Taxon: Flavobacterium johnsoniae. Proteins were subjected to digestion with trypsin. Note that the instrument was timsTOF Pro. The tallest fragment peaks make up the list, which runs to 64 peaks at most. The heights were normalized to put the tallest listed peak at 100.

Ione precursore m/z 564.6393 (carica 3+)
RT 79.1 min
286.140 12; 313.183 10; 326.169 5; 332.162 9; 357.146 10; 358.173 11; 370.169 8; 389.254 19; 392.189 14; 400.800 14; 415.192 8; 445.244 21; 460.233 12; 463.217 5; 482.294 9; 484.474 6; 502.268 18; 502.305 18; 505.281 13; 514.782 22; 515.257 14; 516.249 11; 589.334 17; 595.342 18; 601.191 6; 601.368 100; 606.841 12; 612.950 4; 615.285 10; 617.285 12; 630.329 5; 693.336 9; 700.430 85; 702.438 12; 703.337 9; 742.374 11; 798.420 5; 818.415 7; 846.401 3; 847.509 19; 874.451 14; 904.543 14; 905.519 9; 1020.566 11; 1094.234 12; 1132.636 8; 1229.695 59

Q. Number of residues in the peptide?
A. The peptide has 16 residues.

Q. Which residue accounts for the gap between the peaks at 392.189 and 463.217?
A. The spacing comes out at 71.028. That corresponds to alanine (A), residue mass 71.037.

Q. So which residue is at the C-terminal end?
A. Lysine, written K.

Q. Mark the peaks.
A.
286.14: int. LDG
332.16: int. YAP
392.19: b3
445.24: int. IYAP
463.22: b4
502.31: y5
601.37: y6
606.84: y12-NH3++
700.43: y7
847.51: y8
904.54: y9
1132.64: y11
1229.70: y12

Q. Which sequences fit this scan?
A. {"DIYAPLDGFVVNAGIK": 0.99}

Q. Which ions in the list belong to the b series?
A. b3 and b4.

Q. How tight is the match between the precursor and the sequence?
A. We calculate m/z 564.6383, so the error is +1.8 ppm.

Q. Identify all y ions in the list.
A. y5, y6, y7, y8, y9, y11 and y12.